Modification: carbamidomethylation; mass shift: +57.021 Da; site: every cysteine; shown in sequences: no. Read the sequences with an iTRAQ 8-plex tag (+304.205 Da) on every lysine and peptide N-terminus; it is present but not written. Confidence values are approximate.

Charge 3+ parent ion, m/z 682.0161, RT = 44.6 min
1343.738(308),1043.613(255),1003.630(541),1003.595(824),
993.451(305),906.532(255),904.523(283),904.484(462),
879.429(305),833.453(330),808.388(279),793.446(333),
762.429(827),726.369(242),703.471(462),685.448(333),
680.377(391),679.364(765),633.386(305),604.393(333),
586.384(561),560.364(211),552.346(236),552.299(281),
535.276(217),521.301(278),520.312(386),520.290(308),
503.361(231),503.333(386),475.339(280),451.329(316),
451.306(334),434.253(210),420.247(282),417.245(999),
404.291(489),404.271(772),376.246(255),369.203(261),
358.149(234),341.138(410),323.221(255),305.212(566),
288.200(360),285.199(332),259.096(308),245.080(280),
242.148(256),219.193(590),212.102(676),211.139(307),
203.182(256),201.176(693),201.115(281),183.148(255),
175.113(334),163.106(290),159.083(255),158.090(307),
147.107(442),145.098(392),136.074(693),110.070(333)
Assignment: NTLEAAFNAEFN(+0.98)EIR (confident)
Mass error: +2.4 ppm | Intensity explained: 20% | Bond coverage: 9 of 14
Fragment annotation:
  158.09 y1-NH3
  288.20 y2
  305.21 whole tag
  417.25 y3
  520.31 b2
  633.39 b3
  762.43 b4
  808.39 y6
  833.45 b5
  879.43 y7
  993.45 y8

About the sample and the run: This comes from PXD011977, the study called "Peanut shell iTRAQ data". The sample originates from Arachis hypogaea. Sample conditions: run type: fraction series; material: shell; extract: high-pH reversed-phase peptide fraction; itraq channels: mixed treatment conditions. Proteins were digested with trypsin. The data come from TripleTOF 5600.